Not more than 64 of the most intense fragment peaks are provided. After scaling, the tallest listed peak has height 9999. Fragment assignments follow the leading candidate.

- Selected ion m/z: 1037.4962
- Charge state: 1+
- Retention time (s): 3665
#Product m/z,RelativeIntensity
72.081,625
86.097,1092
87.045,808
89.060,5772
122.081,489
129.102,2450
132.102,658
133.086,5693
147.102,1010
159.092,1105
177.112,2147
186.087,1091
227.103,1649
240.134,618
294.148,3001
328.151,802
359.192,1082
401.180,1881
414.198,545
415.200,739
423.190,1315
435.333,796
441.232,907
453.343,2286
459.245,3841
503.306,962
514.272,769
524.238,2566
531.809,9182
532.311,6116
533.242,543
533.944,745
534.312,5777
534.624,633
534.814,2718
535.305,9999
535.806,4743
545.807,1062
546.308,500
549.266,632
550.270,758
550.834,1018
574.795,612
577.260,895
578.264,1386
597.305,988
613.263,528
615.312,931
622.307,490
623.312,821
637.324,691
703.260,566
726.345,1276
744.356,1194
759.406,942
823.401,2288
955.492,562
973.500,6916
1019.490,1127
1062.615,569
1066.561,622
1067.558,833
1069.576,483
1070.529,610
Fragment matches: y2+ +KM[Oxidation] 294.15; y3+ +E 423.19; y4+ +T 524.24; y5+ +L 637.32; y6+ +W 823.40; b3+ +VDW 401.18; b5+ +LT 615.31; b6+ +E 744.36; y3-CH4SO+ 359.19; y6-CH4SO+ 759.41; b5-H2O+ 597.31; b6-H2O+ 726.35; prec-CH4SO+ 973.50; prec-H2O+ 1019.49; Imm-V 72.08; Imm-L/I 86.10; Imm-W 159.09
Sequence: VDWLTEKM[Oxidation], probability 0.99
Elemental formula: C46H72N10O15S
Precursor error: -1.0 ppm
Share of listed intensity explained: 25%
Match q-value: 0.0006
Order taken from the database: V1-D2, K7-M8

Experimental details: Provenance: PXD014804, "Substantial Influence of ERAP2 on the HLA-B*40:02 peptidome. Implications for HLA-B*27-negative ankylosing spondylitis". Material from Homo sapiens was analysed. Sample conditions: strain: HMy2.C1R transfected with HLA-B*40:02; material: B lymphoblastoid cells; extract: HLA class I-bound peptides (W6/32 immunoaffinity, acid elution). A protease was not used on the sample before the peptides were measured. MS/MS on Q Exactive, fragmentation by HCD.